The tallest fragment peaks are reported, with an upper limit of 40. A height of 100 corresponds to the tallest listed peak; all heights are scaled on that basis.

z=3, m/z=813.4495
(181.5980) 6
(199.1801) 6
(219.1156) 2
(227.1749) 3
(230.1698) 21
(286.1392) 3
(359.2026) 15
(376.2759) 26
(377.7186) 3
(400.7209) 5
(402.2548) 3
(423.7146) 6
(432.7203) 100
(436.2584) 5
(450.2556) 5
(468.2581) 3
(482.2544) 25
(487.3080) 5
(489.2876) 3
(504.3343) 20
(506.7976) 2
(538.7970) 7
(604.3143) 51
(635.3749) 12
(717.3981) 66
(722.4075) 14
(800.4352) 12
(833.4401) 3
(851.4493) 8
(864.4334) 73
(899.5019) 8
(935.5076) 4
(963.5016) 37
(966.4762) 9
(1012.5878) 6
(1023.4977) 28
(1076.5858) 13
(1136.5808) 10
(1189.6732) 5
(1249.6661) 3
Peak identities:
y1	376.2759
y2	504.3343
y3	635.3749
y4	722.4075
y5	851.4493
y6	966.4762
y7	1023.4977
y8	1136.5808
y9	1249.6661
b2	402.2548
b3	489.2876
b4	604.3143
b5	717.3981
b6	864.4334
b7	963.5016
b8	1076.5858
b9	1189.6732
y2-NH3	487.3080
y5-H2O	833.4401
b6-CH4SO	800.4352
b7-CH4SO	899.5019
b8-CH4SO	1012.5878
a7	935.5076
internal LL-CO	199.1801
internal LL	227.1749
internal LGD	286.1392
intact tag	230.1698
Top hit: (tmt)-TASDLM(ox)VLLLLGDESMQK(tmt)
ID confidence: firm
Modifications: a TMT 6/10/11-plex tag on the N-terminus, oxidation on M6 and a TMT 6/10/11-plex tag on K18; Monoisotopic mass: 2437.3214 Da; Precursor error: +2.2 ppm; Intensity explained: 71%; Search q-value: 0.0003; Protein's organism: Rattus norvegicus; Precursor neutral mass: 2437.327 Da

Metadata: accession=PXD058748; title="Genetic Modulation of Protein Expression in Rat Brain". The biological material was derived from Rattus norvegicus. Experimental condition: material: whole brain. The proteins were cleaved with trypsin. The peptide ions were fragmented by HCD; the mass spectrometer was Orbitrap Fusion.